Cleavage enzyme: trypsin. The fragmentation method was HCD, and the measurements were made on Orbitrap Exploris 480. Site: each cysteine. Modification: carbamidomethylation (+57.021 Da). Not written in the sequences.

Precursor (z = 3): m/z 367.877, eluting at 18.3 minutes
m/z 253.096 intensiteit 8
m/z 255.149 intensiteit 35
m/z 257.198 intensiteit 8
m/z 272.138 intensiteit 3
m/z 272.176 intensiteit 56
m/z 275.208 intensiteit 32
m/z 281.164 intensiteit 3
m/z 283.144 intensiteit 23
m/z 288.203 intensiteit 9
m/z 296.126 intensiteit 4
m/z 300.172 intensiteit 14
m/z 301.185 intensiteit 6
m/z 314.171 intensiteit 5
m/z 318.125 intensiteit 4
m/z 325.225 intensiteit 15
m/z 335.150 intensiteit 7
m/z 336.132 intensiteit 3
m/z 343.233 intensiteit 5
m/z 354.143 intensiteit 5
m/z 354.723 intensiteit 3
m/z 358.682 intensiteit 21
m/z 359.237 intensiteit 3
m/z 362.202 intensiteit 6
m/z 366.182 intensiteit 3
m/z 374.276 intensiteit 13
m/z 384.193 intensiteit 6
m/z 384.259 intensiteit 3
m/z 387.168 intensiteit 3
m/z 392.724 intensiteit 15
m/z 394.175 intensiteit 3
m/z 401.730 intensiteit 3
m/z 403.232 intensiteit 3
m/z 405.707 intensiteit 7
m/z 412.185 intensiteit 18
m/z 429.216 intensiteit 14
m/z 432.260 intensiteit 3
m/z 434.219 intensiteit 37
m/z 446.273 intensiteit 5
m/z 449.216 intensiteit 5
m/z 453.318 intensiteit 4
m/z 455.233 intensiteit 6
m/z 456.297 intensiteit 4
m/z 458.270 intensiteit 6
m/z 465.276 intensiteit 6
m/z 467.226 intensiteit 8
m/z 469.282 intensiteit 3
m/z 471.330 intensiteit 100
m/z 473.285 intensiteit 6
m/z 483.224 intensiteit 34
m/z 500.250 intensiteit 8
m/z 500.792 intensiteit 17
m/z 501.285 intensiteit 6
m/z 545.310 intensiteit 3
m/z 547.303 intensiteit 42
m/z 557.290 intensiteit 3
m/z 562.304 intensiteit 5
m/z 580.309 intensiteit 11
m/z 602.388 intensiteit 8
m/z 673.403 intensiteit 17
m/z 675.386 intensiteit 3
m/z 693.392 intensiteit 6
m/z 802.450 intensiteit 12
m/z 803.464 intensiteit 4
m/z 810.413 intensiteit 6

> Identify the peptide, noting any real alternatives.
  WIEAMPVKK (very strong)

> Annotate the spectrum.
471.33 -> y4 | 272.18 -> a2 | 275.21 -> y2 | 673.40 -> y6 | 325.23 -> PVK internal | 392.72 -> y7-H2O(2+) | 300.17 -> b2 | 429.22 -> b3 | 374.28 -> y3 | 802.45 -> y7 | 257.20 -> y2-H2O | 500.25 -> b4 | 458.27 -> y8(2+) | 362.20 -> prec-NH3(3+) | 314.17 -> IEA internal | 453.32 -> y4-H2O | 401.73 -> y7(2+)

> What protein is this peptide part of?
Lipoprotein (MXAN_6225, Q1CZ17), residues 360 to 368.

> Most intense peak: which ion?
m/z 471.330: y4, the last 4 residues (PVKK), charge 1+.